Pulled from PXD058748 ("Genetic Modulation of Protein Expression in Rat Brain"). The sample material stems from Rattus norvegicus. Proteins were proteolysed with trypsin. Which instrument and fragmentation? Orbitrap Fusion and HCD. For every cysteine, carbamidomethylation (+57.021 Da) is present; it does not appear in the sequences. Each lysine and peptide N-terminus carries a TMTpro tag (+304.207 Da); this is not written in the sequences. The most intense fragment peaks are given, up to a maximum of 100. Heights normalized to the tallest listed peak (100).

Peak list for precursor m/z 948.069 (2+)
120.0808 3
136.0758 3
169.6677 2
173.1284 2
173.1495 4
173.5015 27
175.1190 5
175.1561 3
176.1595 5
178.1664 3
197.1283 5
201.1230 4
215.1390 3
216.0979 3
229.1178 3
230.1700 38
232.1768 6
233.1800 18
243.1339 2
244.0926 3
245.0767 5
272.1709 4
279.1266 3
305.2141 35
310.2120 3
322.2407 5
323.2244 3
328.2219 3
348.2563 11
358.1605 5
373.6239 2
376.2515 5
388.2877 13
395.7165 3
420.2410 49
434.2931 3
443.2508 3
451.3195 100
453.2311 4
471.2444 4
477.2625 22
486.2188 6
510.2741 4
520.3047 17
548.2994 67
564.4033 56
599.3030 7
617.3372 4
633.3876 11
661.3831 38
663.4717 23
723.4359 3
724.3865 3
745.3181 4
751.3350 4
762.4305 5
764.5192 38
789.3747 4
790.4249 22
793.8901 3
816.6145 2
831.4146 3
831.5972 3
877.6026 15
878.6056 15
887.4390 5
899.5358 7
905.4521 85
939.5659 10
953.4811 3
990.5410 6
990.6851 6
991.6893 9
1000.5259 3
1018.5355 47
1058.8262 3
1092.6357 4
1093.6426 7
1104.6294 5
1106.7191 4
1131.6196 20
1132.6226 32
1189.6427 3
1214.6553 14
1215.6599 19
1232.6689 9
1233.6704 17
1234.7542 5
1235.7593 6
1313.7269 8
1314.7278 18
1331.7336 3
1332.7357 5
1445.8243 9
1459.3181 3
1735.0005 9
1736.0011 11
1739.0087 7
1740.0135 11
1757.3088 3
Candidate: DGAIEDIITVLK
Probability: 99%
Mods: only the fixed ones
Formula: C73[13C]14H149N15[15N]4O26
Matched intensity: 66%
Backbone bonds with an ion: 11 of 11
Observed mass: 1894.123 Da
Explained peaks: 451.3195 y1 +K, 564.4033 y2 +L, 663.4717 y3 +V, 764.5192 y4 +T, 877.6026 y5 +I, 990.6851 y6 +I, 1234.7542 y8 +ED, 420.2410 b1 +D, 477.2625 b2 +G, 548.2994 b3 +A, 661.3831 b4 +I, 790.4249 b5 +E, 905.4521 b6 +D, 1018.5355 b7 +I, 1131.6196 b8 +I, 1232.6689 b9 +T, 1331.7336 b10 +V, 434.2931 y1-NH3, 887.4390 b6-H2O, 1000.5259 b7-H2O, 1214.6553 b9-H2O, 1313.7269 b10-H2O, 520.3047 a3, 633.3876 a4, 762.4305 a5, 990.5410 a7, 173.1284 int TV-CO, 197.1283 int IT-H2O, 201.1230 int TV, 215.1390 int IT, 229.1178 int DI, 243.1339 int IE, 245.0767 int ED, 310.2120 int IIT-H2O, 328.2219 int IIT, 358.1605 int IED, 443.2508 int DIIT, 471.2444 int IEDI, 305.2141 tag ion, 878.6056 y5 isotope, 1215.6599 b9-H2O isotope, 1235.7593 y8 isotope